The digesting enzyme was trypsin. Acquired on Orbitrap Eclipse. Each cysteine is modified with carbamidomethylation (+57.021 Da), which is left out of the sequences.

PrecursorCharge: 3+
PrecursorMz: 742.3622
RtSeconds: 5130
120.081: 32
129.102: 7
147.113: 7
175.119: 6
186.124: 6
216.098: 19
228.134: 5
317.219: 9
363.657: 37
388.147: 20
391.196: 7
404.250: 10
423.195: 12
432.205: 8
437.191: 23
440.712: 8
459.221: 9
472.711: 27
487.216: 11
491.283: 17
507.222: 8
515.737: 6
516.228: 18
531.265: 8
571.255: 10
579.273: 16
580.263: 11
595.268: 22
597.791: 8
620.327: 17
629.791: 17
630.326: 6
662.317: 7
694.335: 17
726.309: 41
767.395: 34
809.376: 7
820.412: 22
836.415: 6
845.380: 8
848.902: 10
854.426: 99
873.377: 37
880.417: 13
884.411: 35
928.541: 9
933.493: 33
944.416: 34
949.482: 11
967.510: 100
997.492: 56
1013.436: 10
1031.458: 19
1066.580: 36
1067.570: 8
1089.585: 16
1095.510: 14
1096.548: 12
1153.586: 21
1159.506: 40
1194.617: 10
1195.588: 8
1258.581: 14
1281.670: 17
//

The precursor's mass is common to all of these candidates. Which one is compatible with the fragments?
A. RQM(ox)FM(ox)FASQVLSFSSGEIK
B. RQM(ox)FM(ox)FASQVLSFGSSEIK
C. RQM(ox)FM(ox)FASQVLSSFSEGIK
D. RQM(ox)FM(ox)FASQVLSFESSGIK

D - RQM(ox)FM(ox)FASQVLSFESSGIK. The b and y ion matches total 22 for A, 22 for B, 22 for C and 24 for D.

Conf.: very high
What each peak is: 120.081 -> imm. F; 129.102 -> y1-H2O; 147.113 -> y1; 216.098 -> int SQ; 228.134 -> int QV; 317.219 -> y3; 363.657 -> b5^2; 404.250 -> y4; 432.205 -> b3; 437.191 -> b6^2; 472.711 -> b7^2; 491.283 -> y5; 507.222 -> b8-H2O^2; 516.228 -> b8^2; 571.255 -> b9-H2O^2; 579.273 -> b4; 580.263 -> b9^2; 620.327 -> y6; 629.791 -> b10^2; 726.309 -> b5; 767.395 -> y7; 809.376 -> b6-CH4SO; 836.415 -> y8-H2O; 845.380 -> a6; 854.426 -> y8; 873.377 -> b6; 880.417 -> b7-CH4SO; 944.416 -> b7; 967.510 -> y9; 1013.436 -> b8-H2O; 1031.458 -> b8; 1066.580 -> y10; 1095.510 -> b9-CH4SO; 1159.506 -> b9; 1258.581 -> b10; 1281.670 -> y12